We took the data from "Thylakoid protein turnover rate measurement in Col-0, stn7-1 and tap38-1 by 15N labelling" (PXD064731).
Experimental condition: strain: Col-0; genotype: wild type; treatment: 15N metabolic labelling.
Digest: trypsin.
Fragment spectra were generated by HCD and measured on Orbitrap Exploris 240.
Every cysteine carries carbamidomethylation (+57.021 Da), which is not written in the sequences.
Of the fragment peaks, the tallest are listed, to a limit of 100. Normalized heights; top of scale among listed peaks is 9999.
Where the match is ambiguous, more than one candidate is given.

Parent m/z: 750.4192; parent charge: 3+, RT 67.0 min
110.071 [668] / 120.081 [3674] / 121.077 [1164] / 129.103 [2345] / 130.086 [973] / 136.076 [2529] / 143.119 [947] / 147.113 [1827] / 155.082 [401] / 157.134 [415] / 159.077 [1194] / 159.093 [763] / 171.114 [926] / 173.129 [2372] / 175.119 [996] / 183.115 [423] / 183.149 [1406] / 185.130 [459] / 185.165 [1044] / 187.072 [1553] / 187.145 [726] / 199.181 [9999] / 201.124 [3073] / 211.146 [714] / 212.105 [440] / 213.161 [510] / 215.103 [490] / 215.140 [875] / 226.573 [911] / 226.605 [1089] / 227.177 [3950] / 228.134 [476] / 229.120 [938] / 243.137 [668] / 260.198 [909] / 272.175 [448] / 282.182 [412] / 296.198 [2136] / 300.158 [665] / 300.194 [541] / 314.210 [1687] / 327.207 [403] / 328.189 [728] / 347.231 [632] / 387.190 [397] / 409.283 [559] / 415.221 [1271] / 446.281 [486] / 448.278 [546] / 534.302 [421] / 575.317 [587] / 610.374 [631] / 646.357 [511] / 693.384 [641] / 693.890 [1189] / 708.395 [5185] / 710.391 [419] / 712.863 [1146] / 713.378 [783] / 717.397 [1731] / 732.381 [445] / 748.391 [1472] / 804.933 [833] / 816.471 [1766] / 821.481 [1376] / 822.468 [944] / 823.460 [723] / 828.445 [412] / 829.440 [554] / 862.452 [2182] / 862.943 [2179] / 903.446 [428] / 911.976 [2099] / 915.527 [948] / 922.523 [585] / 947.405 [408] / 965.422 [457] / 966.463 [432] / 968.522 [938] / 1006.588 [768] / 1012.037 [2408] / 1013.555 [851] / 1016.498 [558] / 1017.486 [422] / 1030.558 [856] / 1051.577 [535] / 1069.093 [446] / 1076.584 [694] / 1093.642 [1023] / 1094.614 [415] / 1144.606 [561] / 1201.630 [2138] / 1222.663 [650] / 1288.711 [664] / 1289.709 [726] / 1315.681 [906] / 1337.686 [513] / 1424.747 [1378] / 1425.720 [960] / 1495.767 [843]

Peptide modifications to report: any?
None to report.

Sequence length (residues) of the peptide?
It has 21 residues.

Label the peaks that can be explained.
129.103: y1-H2O; 130.086: y1-NH3; 136.076: Y immonium; 147.113: y1; 157.134: internal-LA-CO; 159.077: internal-AS; 173.129: internal-LS-CO; 183.115: internal-LS-H2O; 183.149: internal-IP-CO; 185.130: internal-LA; 185.165: internal-LV-CO; 199.181: a2; 201.124: internal-LS; 211.146: internal-IP; 213.161: internal-LV; 215.103: internal-VD; 227.177: b2; 229.120: internal-DL; 260.198: y2; 282.182: internal-SLV-H2O; 296.198: b3-H2O; 300.194: internal-SLV; 314.210: b3; 328.189: internal-LVD; 347.231: y3; 387.190: internal-DLAS; 409.283: b4-H2O; 415.221: internal-SLVD; 448.278: y4; 708.395: y6; 712.863: y13(2+); 748.391: y14(2+); 804.933: y15(2+); 821.481: y7; 862.452: y16(2+); 911.976: y17(2+); 968.522: y18(2+); 1006.588: y9; 1012.037: y19(2+); 1093.642: y10; 1222.663: y11; 1337.686: y12; 1424.747: y13; 1495.767: y14

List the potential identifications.
#1 LLSLVDLASDESGKIPYTSIK (confidence 99%)
Looks chimeric with: DALGNDVVAAEWLK, charge 2, m/z 750.89; its peaks: 187.072: b2; 300.158: b3; 446.281: y3; 646.357: y5; 717.397: y6; 816.471: y7; 1030.558: y9; 1144.606: y10; 1201.630: y11